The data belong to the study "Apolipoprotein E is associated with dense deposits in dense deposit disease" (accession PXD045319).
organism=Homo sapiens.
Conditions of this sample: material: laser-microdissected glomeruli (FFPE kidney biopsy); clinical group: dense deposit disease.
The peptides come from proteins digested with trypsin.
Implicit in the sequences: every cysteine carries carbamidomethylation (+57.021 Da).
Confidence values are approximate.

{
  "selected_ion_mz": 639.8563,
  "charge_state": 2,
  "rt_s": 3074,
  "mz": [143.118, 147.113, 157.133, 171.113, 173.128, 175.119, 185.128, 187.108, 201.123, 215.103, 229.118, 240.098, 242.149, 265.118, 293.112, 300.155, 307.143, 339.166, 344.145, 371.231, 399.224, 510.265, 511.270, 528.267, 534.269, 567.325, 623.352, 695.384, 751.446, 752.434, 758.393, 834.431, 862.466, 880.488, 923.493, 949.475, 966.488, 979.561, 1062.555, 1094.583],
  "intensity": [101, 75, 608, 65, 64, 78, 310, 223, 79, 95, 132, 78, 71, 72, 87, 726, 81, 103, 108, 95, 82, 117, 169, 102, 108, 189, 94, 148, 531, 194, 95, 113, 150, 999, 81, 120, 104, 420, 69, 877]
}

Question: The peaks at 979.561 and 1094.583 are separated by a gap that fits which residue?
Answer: The separation is 115.022, consistent with aspartate (D) at residue mass 115.027.

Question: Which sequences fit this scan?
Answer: ALDVEIATYRK
Probability correct: 0.99

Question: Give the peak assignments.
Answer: y1 147.113 | a2 157.133 | b2 185.128 | int DV-CO 187.108 | int LD-CO 201.123 | int DV 215.103 | int LD 229.118 | int TY 265.118 | b3 300.155 | int DVE 344.145 | a4 371.231 | b4 399.224 | b5 528.267 | y4 567.325 | y6 751.446 | y7 880.488 | y8 979.561 | y9 1094.583

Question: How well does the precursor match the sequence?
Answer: The expected m/z is 639.8563, making the error +0.1 ppm.

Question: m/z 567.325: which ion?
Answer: At m/z 567.325 the ion is y4, which denotes the last 4 residues (TYRK), charge 1+.

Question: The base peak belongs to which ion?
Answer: m/z 880.488 represents y7, namely the last 7 residues (EIATYRK), charge 1+.